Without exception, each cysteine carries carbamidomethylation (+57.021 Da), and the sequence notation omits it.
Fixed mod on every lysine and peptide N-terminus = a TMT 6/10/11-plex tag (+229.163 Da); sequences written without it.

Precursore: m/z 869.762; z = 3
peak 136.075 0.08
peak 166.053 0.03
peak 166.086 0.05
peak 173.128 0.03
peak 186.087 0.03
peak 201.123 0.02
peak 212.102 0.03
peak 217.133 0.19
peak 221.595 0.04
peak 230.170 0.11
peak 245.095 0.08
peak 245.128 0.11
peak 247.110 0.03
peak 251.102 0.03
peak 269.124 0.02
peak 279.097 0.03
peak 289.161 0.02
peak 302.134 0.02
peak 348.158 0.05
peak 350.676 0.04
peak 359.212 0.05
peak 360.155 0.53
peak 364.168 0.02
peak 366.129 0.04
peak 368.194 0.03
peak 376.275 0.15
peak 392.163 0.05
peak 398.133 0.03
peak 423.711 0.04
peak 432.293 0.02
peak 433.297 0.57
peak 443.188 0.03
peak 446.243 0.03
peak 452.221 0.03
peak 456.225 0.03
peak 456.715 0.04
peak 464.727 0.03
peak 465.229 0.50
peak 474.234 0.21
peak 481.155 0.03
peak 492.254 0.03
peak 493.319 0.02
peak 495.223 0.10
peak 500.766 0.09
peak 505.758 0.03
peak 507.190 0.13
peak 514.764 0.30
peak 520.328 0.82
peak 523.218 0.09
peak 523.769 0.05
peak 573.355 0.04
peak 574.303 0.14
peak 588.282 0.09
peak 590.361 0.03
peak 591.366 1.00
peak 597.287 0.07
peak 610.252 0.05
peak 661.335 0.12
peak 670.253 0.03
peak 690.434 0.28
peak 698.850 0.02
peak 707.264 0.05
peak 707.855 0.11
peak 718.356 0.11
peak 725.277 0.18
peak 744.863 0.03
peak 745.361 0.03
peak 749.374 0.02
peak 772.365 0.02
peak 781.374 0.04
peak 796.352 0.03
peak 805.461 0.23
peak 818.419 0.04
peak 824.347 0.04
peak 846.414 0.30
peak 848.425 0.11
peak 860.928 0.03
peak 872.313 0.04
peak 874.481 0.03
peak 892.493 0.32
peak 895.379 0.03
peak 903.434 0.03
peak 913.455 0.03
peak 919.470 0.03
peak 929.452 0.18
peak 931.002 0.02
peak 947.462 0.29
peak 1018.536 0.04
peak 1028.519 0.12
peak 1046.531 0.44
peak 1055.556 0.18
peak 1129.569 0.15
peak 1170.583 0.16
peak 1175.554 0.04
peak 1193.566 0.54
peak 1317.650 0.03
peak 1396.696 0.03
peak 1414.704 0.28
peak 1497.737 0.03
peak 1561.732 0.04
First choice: ESQSGQTVM[+15.9949]PFDYSDVASGK, 99%
Theoretical neutral mass: 2606.2576 Da | Intensity explained: 79% | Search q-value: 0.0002 | Measured neutral mass: 2606.264 Da | Order not shown by the fragments: none
Assigned peaks:
y4	591.366
y3	520.328
y2	433.297
b9	1193.566
int. PFD	360.155
b8	1046.531
y7	892.493
b6	846.414
b7	947.462
y5	690.434
y11	1414.704
y6	805.461
int. PF-CO	217.133
b7-H2O	929.452
y8	1055.556
int. PFDYSD	725.277
y9	1170.583
b9-CH4SO	1129.569
y1	376.275
b3	574.303
int. M[+15.9949]PFD	507.190
b8-H2O	1028.519
b4	661.335
y11^2+	707.855
int. PF	245.128
prec-CH4SO^3+	848.425
cleaved tag	230.170
b5	718.356
int. PFDY	523.218
int. M[+15.9949]P	245.095
immonium Y	136.075
int. PFDYS	610.252
b1	359.212
int. M[+15.9949]PF	392.163
int. TVM[+15.9949]	348.158
y12^2+	781.374
int. DYS	366.129
a8	1018.536
a6	818.419
b9-H2O	1175.554
y4-H2O	573.355
y12	1561.732
y10	1317.650
a7	919.470
int. VM[+15.9949]	247.110
int. YS	251.102
b2	446.243
int. DYSD	481.155
int. GQ	186.087
int. DY	279.097
y11-H2O	1396.696
y7-H2O	874.481
y12-CH4SO	1497.737
int. TV-CO	173.128
y11-H2O^2+	698.850
int. TV	201.123
y12-H2O^2+	772.365
int. SDV	302.134
y12-CH4SO^2+	749.374

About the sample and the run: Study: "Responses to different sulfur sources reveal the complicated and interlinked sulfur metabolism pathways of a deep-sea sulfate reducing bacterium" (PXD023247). Sampled organism(s): Oceanidesulfovibrio marinus. Recorded for this sample: run type: fraction series; strain: CS1; material: cells. The peptides come from proteins digested with trypsin. Run on Q Exactive Plus, fragmented with HCD.